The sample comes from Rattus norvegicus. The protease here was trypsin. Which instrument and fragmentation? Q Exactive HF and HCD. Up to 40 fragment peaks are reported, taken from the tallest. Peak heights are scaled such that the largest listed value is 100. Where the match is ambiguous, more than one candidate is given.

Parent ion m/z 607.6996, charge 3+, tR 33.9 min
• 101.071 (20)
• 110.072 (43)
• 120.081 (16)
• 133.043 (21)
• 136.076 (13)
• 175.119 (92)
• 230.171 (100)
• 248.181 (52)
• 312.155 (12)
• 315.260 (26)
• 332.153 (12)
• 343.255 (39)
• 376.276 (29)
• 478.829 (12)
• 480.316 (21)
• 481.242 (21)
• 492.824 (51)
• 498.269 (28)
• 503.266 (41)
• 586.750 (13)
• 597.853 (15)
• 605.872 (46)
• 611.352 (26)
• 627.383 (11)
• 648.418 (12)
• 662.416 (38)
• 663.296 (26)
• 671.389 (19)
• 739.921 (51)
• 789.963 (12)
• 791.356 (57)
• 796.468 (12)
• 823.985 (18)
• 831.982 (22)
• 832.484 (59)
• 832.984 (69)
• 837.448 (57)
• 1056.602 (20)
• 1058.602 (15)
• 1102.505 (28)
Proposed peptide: [TMT6plex]-IHFK[TMT6plex]PELPPER, 99%
Modified residues: a TMT 6/10/11-plex tag on the N-terminus and a TMT 6/10/11-plex tag on K4
Molecular formula: C80[13C]8H139N19[15N]2O20
Theoretical neutral mass: 1820.0714 Da
Matched intensity: 56%
Backbone bonds with an ion: 7 of 10
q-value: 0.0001
Protein match: Amine oxidase [flavin-containing] A (Maoa, P21396)
Position in protein: 281-291
Species: Rattus norvegicus
Measured neutral mass: 1820.077 Da
Fragment annotation:
• 101.071 (20) none
• 110.072 (43) immonium H
• 120.081 (16) immonium F
• 133.043 (21) none
• 136.076 (13) none
• 175.119 (92) y1
• 230.171 (100) whole tag
• 248.181 (52) none
• 312.155 (12) none
• 315.260 (26) a1
• 332.153 (12) none
• 343.255 (39) b1
• 376.276 (29) none
• 478.829 (12) none
• 480.316 (21) b2
• 481.242 (21) y4-17
• 492.824 (51) b4^2
• 498.269 (28) y4
• 503.266 (41) none
• 586.750 (13) none
• 597.853 (15) y8^2
• 605.872 (46) b6^2
• 611.352 (26) y5
• 627.383 (11) b3
• 648.418 (12) none
• 662.416 (38) b7^2
• 663.296 (26) none
• 671.389 (19) y9^2
• 739.921 (51) y10^2
• 789.963 (12) none
• 791.356 (57) none
• 796.468 (12) none
• 823.985 (18) b10^2
• 831.982 (22) none
• 832.484 (59) none
• 832.984 (69) none
• 837.448 (57) y7
• 1056.602 (20) none
• 1058.602 (15) none
• 1102.505 (28) none